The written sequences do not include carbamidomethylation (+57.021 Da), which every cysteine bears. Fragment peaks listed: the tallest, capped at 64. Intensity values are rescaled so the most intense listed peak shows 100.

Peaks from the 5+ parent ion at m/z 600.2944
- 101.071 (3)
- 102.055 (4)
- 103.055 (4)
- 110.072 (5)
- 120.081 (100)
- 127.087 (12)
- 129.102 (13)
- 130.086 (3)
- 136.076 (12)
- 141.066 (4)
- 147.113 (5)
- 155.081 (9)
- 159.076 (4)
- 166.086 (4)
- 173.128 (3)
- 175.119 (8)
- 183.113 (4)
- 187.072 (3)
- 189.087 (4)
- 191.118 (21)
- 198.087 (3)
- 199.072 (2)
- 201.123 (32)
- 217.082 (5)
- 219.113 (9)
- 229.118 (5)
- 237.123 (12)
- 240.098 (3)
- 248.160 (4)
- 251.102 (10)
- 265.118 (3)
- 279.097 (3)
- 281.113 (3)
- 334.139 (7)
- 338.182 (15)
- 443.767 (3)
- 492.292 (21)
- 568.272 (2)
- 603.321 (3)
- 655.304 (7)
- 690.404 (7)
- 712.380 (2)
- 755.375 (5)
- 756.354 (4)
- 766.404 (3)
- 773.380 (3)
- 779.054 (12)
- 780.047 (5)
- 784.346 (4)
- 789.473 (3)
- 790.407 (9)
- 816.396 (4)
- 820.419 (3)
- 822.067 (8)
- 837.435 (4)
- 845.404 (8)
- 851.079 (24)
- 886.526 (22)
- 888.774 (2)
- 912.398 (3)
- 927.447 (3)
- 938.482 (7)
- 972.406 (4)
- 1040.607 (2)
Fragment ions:
mz,ion
175.119,y1 +R
338.182,y2 +Y
568.272,y4 +TE
655.304,y5 +S
784.346,y6 +E
912.398,y7 +Q
790.407,y13^2+
755.375,y19^3+
779.054,y20^3+ +A
822.067,y21^3+ +E
851.079,y22^3+ +S
888.774,y23^3+ +L
219.113,b2 +FA
334.139,b3 +D
191.118,a2
159.076,internal AD-28
173.128,internal LS-28
183.113,internal LS-18
187.072,internal AD
189.087,internal ST
199.072,internal SE-18
201.123,internal LS
217.082,internal SE
229.118,internal DL
101.071,Q immonium
102.055,E immonium
120.081,F immonium
136.076,Y immonium
Candidate peptides:
- FADLSEAANRNNDALRQAKQESTEYR	secure, 99%
Modifications: none
Formula: C124H197N41O46
Matched intensity: 60%
Residues whose order the peaks leave open: F1-A2, A8-D13, A14-K19, T23-E24

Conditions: Origin (species): Homo sapiens. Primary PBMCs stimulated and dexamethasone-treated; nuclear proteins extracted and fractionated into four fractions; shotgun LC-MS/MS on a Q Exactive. Recorded for this sample: material: peripheral blood mononuclear cells; treatment: inflammatory stimulation plus dexamethasone; extract: nuclear proteins; method: Q Exactive LC-MS/MS. The digest was prepared with trypsin. Peptide fragmentation: HCD.